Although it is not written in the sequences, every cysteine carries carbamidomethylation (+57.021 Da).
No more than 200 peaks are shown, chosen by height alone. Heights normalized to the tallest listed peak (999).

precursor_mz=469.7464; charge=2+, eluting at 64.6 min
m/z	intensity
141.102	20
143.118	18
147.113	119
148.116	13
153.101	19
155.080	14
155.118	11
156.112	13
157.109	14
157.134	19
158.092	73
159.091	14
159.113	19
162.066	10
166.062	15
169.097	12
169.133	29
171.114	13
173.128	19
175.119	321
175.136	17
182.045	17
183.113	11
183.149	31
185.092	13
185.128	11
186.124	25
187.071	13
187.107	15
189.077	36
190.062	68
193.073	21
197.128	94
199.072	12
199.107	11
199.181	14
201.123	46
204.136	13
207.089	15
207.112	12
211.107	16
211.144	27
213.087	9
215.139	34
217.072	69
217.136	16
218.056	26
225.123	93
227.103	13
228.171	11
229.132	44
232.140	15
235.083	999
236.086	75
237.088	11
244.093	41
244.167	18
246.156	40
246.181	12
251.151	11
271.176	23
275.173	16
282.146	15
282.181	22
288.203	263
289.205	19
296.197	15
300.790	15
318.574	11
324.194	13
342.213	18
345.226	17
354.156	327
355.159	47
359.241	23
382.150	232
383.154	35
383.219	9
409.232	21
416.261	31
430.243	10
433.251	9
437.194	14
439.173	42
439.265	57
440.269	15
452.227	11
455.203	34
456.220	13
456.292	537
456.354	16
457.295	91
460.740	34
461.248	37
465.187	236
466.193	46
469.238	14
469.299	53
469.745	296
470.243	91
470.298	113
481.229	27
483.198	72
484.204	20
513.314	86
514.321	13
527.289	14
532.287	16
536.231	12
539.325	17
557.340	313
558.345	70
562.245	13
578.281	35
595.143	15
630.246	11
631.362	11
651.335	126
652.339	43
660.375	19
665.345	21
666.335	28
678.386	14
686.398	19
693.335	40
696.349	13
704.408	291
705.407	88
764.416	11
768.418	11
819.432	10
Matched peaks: y1 +R (175.12), y2 +A (246.16), y3 +L (359.24), y4 +P (456.29), y5 +T (557.34), y6 +F (704.41), b2 +HN(-17.03) (235.08), b3 +F (382.15), b4 +T (483.20), b6 +PL (693.34), y1-H2O (157.11), y1-NH3 (158.09), y2-NH3 (229.13), y3-NH3 (342.21), y4-NH3 (439.27), y5-H2O (539.33), y6-H2O (686.40), b2-H2O (217.07), b2-NH3 (218.06), b4-H2O (465.19), b5-H2O (562.25), a2 (207.09), a3 (354.16), a4 (455.20), a6 (665.35), parent-H2O²⁺ (460.74), parent²⁺ (469.75), internal-LA-CO (157.13), internal-TP-CO (171.11), internal-PL-CO (183.15), internal-LA (185.13), internal-TP (199.11), internal-PL (211.14), internal-PLA (282.18), b2 iso1 (236.09), b2 iso2 (237.09), a3 iso1 (355.16), b3 iso1 (383.15), y4-NH3 iso1 (440.27), y4 iso1 (457.30), b4-H2O iso1 (466.19), parent²⁺ iso1 (470.24), b4 iso1 (484.20), y5 iso1 (558.35), y6 iso1 (705.41)
Plausible peptides:
1) HN(-17.03)FTPLAR (moderate, 75%)

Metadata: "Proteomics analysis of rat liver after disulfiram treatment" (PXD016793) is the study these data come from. The sample analysed here came from Rattus norvegicus. Sample details: strain: Sprague-Dawley; material: liver; treatment: disulfiram; dose: 100 mg/kg body weight; medium: standard diet; time: 12 weeks. Proteolysis was carried out with trypsin. Measured on Q Exactive (HCD).